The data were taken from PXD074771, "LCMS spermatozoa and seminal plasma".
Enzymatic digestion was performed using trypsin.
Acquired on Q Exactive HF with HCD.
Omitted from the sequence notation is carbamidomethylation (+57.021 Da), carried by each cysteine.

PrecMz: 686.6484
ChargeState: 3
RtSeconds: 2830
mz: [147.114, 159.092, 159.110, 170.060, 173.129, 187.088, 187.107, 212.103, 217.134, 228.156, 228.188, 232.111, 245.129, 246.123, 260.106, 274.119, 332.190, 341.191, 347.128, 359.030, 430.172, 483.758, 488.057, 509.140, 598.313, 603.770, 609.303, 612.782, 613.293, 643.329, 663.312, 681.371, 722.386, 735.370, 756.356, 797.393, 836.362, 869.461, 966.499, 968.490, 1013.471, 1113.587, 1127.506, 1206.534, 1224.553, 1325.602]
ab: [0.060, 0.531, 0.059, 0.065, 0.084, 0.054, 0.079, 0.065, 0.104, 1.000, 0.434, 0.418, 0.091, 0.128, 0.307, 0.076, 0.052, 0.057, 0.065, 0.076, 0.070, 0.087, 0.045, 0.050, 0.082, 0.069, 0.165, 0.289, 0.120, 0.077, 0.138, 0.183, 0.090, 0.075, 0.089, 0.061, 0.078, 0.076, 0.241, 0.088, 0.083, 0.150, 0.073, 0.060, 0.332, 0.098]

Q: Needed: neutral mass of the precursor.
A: 2056.923 Da; that is (m/z − 1.00728) times 3.

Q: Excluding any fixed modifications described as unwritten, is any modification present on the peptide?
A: No, none to report.

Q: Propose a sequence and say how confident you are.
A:
1. ISWCSVTPNYDHHGAWK (prob. 99%)

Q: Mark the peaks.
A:
y1 147.114
y5 598.313
y6 735.370
y8 1013.471
y9 1127.506
y10 1224.553
y10(2+) 612.782
y11 1325.602
y11(2+) 663.312
y13(2+) 756.356
y14(2+) 836.362
y10-H2O 1206.534
y10-H2O(2+) 603.770
a2 173.129
imm W 159.092

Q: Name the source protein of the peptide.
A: Seminal plasma protein HSP-1 (P81121), residues 102 to 118 (shared; other genes: 3).

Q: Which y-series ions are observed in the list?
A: y1, y5, y6, y8, y9, y10, y11, y13 and y14.

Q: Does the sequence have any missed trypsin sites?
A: Zero missed sites.